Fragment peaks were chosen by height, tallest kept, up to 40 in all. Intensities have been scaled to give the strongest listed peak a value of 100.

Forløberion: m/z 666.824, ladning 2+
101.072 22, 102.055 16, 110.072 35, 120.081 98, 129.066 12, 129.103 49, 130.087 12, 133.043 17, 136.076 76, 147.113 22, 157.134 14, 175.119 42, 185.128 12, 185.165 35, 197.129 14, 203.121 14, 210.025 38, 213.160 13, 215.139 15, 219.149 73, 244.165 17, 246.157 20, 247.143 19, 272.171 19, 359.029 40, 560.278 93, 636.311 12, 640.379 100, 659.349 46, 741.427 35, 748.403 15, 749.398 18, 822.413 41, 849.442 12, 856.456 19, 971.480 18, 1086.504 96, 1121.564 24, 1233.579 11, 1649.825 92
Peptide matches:
- VFDDDTPVATPR (0.99)
Modified residues: none; Chemical formula: C58H89N15O21; Explained intensity: 39%; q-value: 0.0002; Protein's organism: Trypanosoma brucei; Order not fixed by the main ion series: P7-T10
Fragment assignments: 175.119 -> y1 | 272.171 -> y2 | 640.379 -> y6 | 741.427 -> y7 | 856.456 -> y8 | 971.480 -> y9 | 1086.504 -> y10 | 1233.579 -> y11 | 247.143 -> b2 | 219.149 -> a2 | 120.081 -> imm(F)

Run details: Species of origin: Trypanosoma brucei. Experimental condition: material: cells; time: bloodstream form. Digest: trypsin. For these measurements the instrument was Q Exactive. Fragment peaks have been charge-reduced to 1+ wherever their charge could be determined.